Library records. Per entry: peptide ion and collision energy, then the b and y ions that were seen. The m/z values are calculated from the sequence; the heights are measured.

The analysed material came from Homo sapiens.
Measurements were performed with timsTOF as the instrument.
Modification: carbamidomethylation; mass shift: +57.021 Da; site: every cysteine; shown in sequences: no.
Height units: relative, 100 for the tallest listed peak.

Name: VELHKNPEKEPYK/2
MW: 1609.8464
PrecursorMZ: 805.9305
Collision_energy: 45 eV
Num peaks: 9
407.23 60 y3
479.26 58 b4
607.36 100 b5
664.37 89 y5
721.40 59 b6
890.46 78 y7
1004.50 30 y8
1132.60 46 y9
1204.63 44 b10

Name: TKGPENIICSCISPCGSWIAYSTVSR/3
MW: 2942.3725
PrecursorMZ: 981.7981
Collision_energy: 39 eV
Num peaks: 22
262.15 46 y2
384.22 12 b4
462.27 43 y4
507.26 5 b9(2+)
513.27 27 b5
541.79 55 y9(2+)
549.30 13 y5
712.36 35 y6
740.39 41 b7
742.35 100 y13(2+)
783.40 55 y7
785.87 46 y14(2+)
842.41 58 y15(2+)
853.48 30 b8
896.48 21 y8
965.94 52 y17(2+)
1013.51 20 b9
1082.56 24 y9
1116.52 26 b20(2+)
1169.59 19 y10
1260.57 10 b11
1373.66 31 b12

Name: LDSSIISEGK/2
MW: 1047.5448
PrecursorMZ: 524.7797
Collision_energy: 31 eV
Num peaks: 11
229.12 72 b2
316.15 26 b3
333.18 37 y3
403.18 63 b4
420.21 27 y4
516.27 60 b5
533.29 38 y5
646.38 87 y6
733.41 63 y7
820.44 100 y8
935.47 63 y9

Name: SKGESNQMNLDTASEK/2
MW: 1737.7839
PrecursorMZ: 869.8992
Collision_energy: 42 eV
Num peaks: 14
363.19 48 y3
402.20 34 b4
434.22 71 y4
535.27 44 y5
603.27 25 b6
650.30 44 y6
731.33 100 b7
862.37 30 b8
877.43 67 y8
1089.50 80 b10
1136.53 18 y10
1204.53 45 b11
1250.57 40 y11
1337.60 68 y12

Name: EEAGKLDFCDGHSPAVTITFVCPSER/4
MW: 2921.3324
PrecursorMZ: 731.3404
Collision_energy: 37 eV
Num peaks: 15
387.15 81 b4
488.25 100 y4
648.28 99 y5
690.35 54 y12(2+)
723.80 39 b13(2+)
747.35 48 y6
772.33 31 b14(2+)
857.38 23 b16(2+)
879.44 56 y16(2+)
894.41 13 y7
907.90 73 b17(2+)
995.46 31 y8
1014.97 47 b19(2+)
1090.50 6 y19(2+)
1222.50 36 b11